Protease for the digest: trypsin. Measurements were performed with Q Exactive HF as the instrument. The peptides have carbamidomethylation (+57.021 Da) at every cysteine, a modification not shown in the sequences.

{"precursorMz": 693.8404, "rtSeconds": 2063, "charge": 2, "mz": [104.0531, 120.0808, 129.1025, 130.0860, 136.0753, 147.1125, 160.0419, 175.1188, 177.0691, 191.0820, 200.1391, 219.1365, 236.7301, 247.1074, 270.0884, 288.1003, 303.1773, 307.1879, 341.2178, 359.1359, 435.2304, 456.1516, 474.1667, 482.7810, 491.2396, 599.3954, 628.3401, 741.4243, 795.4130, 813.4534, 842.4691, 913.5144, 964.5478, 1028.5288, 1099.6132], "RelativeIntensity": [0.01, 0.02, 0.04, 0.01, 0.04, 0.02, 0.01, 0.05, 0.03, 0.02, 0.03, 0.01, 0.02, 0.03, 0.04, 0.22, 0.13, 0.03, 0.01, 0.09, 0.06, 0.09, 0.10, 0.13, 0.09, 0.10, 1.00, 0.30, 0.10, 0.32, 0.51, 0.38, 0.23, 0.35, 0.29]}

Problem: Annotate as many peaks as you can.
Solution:
628.3401,y5
842.4691,y7
913.5144,y8
1028.5288,y9
741.4243,y6
288.1003,b2
303.1773,y2
474.1667,b4
359.1359,b3
456.1516,b4-18
175.1188,y1
270.0884,b2-18
160.0419,b1
104.0531,immonium M

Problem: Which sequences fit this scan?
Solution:
- (+27.99)-MQADATLPVEQR 85%

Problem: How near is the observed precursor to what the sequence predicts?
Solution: Computed m/z 693.8377, giving +3.8 ppm error.

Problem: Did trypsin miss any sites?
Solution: The peptide contains none.

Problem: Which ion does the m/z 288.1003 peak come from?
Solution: The ion b2 accounts for m/z 288.1003: the first 2 residues (MQ), charge 1+.

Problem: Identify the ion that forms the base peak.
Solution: Identity of m/z 628.3401: y5 - the last 5 residues (PVEQR), charge 1+.